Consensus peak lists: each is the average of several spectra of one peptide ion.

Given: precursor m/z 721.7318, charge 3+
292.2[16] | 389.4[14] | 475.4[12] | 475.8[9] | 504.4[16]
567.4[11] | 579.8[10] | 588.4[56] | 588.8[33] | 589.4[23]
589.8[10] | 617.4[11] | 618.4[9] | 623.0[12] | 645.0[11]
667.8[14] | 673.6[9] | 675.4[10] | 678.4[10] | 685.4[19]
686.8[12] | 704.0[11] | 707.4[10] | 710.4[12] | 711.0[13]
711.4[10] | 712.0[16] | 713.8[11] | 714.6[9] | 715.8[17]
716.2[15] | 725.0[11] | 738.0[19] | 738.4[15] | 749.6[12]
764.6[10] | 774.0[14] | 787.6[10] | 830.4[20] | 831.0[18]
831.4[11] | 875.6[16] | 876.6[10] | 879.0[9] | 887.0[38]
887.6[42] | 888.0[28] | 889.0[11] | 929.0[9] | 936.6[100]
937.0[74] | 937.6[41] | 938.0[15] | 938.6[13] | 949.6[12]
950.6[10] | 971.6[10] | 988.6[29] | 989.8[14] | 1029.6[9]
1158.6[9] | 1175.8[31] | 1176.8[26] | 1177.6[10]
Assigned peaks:
mz,ion
389.4,y3
617.4,y5
764.6,y6
949.6,y8
1175.8,y10
588.4,y10 2+
645.0,y11 2+
738.0,y13 2+
887.0,y16 2+
936.6,y17 2+
292.2,b2
875.6,b8
988.6,b9
504.4,y4 or b4
830.4,y15 2+ or b15 2+
876.6,b8 isotope
1176.8,y10 isotope
Possible identities:
- YKVLNASVIPEGQFIDNKK (near certain, 99%)
Calculated monoisotopic mass: 2162.1736 Da | Stretches of unproven order: Y1-K2, L4-A6, S7-V8, P10-E11, G12-Q13, I15-D16, N17-K19

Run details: Sample organism: Danio rerio. The data were collected using CID fragmentation. Expect fragment mass errors of up to 0.5 m/z.